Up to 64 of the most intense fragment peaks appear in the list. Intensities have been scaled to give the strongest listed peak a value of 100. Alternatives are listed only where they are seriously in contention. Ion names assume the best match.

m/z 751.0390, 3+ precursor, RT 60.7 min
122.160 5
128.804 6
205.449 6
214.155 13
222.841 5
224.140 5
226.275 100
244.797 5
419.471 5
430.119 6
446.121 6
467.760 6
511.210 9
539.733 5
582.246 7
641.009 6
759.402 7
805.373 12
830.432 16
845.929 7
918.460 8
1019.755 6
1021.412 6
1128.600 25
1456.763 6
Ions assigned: 805.373 -> y7 | 918.460 -> y8 | 1128.600 -> y10 | 845.929 -> y15^2 | 224.140 -> b2-18 | 214.155 -> a2
Assignment: QLMSTTM[Oxidation]EGKPLLSNSDNLR, probability 0.50; QLM[Oxidation]STTMEGKPLLSNSDNLR, probability 0.05; anything else, probability 0.45
The site of the modification is ambiguous.
Observed mass: 2250.095 Da

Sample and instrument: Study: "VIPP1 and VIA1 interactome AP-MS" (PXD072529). Species listed for the study: Synechocystis sp. PCC 6803 and Chlamydomonas reinhardtii. Recorded for this sample: extract: co-immunoprecipitation eluate, in-gel trypsin digest. The protein sample was treated with trypsin for digestion. For these spectra the fragmentation method was HCD.